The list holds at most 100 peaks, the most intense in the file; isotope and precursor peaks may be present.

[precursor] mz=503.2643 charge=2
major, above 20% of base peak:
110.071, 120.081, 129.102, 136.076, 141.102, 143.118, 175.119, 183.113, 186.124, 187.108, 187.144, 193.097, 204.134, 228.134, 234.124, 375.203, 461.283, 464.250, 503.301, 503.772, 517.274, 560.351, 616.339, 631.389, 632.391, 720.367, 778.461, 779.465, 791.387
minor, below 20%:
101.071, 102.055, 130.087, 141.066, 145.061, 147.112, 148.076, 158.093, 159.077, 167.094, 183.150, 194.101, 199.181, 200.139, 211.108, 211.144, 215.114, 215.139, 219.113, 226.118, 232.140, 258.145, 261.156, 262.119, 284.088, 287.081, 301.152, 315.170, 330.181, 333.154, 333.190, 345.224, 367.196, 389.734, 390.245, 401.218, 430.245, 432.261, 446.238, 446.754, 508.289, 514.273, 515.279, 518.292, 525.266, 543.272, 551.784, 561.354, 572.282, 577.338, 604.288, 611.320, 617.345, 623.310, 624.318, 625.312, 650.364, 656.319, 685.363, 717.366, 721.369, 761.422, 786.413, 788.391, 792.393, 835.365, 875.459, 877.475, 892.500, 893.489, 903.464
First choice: unknown
Observed mass: 1004.514 Da

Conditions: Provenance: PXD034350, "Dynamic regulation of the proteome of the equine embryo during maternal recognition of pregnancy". Sample: Equus caballus. Sample conditions: material: embryo (conceptus). The peptides come from proteins digested with trypsin. Instrument: Q Exactive HF, HCD.